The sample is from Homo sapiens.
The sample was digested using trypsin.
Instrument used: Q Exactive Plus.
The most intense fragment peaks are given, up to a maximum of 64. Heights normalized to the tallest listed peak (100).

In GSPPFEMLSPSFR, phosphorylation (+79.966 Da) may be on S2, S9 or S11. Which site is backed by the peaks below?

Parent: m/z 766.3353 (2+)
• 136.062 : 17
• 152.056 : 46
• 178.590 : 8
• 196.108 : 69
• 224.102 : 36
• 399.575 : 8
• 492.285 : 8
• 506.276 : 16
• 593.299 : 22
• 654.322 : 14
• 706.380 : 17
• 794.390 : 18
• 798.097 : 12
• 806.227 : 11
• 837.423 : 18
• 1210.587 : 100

Position of the modification: S2. Written out: GS[Phospho]PPFEMLSPSFR. Ion(s) y(5) at 593.299, y(7) at 837.423 and y(10) at 1210.587: match for S2, no match for S9. S2, not S11, is consistent with y(5) at 593.299, y(7) at 837.423 and y(10) at 1210.587.

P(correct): 0.99
Fragment assignments: b(3)-H3PO4 224.102, y(5) 593.299, y(11)^2 654.322, y(6) 706.380, y(7) 837.423, y(10) 1210.587